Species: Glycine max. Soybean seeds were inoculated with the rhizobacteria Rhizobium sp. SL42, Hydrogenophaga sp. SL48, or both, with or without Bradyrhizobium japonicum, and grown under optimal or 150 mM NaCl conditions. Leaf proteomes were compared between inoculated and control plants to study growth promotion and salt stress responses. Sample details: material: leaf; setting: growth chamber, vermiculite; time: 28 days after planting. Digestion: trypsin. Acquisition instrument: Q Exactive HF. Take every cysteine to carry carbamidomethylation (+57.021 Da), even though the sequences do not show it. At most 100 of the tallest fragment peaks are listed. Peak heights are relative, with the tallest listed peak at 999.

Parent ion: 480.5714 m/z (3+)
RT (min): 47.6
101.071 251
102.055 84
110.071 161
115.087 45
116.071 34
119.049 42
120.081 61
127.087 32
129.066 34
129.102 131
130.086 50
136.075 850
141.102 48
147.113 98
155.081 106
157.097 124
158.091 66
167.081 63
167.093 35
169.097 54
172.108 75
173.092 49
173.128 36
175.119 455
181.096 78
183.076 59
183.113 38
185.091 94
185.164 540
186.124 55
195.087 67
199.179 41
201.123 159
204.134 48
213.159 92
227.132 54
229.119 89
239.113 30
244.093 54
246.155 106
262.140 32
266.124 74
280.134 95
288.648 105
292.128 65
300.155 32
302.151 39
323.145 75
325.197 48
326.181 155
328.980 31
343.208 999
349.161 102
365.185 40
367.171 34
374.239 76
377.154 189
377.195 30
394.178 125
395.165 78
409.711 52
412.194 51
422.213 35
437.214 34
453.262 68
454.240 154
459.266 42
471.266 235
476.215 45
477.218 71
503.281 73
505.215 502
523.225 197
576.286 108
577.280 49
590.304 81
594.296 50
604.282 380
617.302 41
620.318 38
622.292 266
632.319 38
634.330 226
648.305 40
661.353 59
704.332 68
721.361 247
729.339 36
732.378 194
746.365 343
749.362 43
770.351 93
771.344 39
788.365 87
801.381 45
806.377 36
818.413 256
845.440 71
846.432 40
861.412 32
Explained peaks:
| m/z | ion |
|---|---|
| 101.071 | Q immonium |
| 102.055 | a(1)+ |
| 110.071 | H immonium |
| 129.066 | int. AG |
| 136.075 | Y immonium |
| 141.102 | int. PA-CO |
| 157.097 | int. PS-CO |
| 158.091 | y(1)-NH3+ |
| 167.081 | int. PS-H2O |
| 167.093 | int. GH-CO |
| 169.097 | int. PA |
| 172.108 | y(3)++ |
| 173.092 | a(2)+ |
| 175.119 | y(1)+ |
| 183.076 | b(2)-H2O+ |
| 185.091 | int. PS |
| 195.087 | int. GH |
| 246.155 | y(2)+ |
| 266.124 | int. HQ |
| 292.128 | int. YQ |
| 323.145 | int. GHQ |
| 325.197 | y(3)-H2O+ |
| 326.181 | y(3)-NH3+ |
| 343.208 | y(3)+ |
| 367.171 | a(4)+ |
| 377.154 | b(4)-H2O+ |
| 395.165 | b(4)+ |
| 409.711 | y(7)++ |
| 422.213 | int. GHQV |
| 454.240 | y(4)-NH3+ |
| 471.266 | y(4)+ |
| 476.215 | b(9)-H2O++ |
| 505.215 | b(5)-H2O+ |
| 523.225 | b(5)+ |
| 594.296 | a(6)+ |
| 604.282 | b(6)-H2O+ |
| 617.302 | y(5)-NH3+ |
| 620.318 | y(11)++ |
| 622.292 | b(6)+ |
| 634.330 | y(5)+ |
| 704.332 | y(6)-NH3+ |
| 721.361 | y(6)+ |
| 788.365 | b(8)-H2O+ |
| 801.381 | y(7)-NH3+ |
| 806.377 | b(8)+ |
| 818.413 | y(7)+ |
Interpretation: EAGHQVPSYQPAR - 0.99
PTMs: none; Calculated mass: 1438.6953 Da; Error: -2.0 ppm; Matched intensity: 63%; Backbone bonds with an ion: 10 of 12; Precursor neutral mass: 1438.692 Da